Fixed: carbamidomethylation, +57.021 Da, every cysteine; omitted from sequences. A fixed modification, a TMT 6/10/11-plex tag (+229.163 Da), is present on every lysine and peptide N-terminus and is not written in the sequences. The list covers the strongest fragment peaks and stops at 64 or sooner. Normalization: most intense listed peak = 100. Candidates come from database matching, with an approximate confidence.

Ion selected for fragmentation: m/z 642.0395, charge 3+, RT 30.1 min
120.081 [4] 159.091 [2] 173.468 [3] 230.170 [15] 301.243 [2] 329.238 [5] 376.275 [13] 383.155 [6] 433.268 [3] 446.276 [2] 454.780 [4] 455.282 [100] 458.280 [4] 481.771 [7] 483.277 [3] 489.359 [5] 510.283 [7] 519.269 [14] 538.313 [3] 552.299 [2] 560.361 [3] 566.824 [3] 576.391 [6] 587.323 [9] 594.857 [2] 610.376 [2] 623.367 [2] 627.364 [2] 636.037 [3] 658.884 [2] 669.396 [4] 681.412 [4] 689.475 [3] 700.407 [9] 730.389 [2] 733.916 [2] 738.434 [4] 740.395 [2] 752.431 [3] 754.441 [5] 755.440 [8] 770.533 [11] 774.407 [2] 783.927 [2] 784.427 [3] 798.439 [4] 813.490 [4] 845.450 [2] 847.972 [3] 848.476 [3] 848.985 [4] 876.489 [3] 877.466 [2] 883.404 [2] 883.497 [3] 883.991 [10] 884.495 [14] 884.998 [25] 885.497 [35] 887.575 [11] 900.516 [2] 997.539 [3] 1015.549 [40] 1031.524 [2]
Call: VEEIISDPTLSLK + a sodium ion in place of a proton (+21.982 Da) (site open)
Estimated confidence: 90%
Fragment ions:
| m/z | ion |
|---|---|
| 376.275 | y1 |
| 489.359 | y2 |
| 576.391 | y3 |
| 689.475 | y4 |
| 887.575 | y6 |
| 669.396 | y10 2+ |
| 733.916 | y11 2+ |
| 798.439 | y12 2+ |
| 329.238 | b1 |
| 458.280 | b2 |
| 587.323 | b3 |
| 700.407 | b4 |
| 813.490 | b5 |
| 900.516 | b6 |
| 301.243 | a1 |
| 636.037 | parent-H2O 3+ |
| 230.170 | whole tag |

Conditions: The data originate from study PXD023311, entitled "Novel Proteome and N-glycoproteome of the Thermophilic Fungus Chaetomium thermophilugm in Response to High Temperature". Biological source: Thermochaetoides thermophila. Experimental condition: strain: CGMCC 3.17990; material: mycelium; medium: CCM medium; time: 3 days growth; temperature: 30, 50 and 55 °C mixed in one TMT set; fraction: 18. Proteolysis was carried out with trypsin. Setup: Q Exactive Plus, HCD.